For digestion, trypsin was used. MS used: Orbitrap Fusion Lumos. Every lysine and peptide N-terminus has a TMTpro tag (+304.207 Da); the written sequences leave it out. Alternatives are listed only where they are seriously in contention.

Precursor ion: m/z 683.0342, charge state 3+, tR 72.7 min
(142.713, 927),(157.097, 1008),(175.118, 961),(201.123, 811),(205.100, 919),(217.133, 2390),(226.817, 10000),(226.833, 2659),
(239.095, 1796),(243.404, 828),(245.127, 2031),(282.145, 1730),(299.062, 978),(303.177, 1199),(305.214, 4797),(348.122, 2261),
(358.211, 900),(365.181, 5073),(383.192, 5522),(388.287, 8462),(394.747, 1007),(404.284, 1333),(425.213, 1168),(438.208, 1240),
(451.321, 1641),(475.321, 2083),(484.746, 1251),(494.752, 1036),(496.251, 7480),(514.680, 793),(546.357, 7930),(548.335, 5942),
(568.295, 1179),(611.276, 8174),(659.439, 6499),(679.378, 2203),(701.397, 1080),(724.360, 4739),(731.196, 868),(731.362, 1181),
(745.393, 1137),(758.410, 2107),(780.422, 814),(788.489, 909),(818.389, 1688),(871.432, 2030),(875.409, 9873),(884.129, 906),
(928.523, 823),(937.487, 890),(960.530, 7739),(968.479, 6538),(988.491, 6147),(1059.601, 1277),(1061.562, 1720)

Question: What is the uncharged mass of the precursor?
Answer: Applying (m/z − 1.00728) × 3 yields 2046.081 Da.

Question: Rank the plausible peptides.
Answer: VAALEGDVLGSYQHGAR
Estimated confidence: confident, 99%

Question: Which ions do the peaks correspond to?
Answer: {"y1": 175.118, "y3": 303.177, "tag ion": 305.214, "b1": 404.284, "y8++": 438.208, "b2": 475.321, "y9++": 494.752, "b3": 546.357, "y5": 568.295, "b4": 659.439, "y6": 731.362, "b5": 788.489, "y7": 818.389, "y8": 875.409, "b7": 960.530, "y9": 988.491, "b8": 1059.601}

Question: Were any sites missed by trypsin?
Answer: Zero.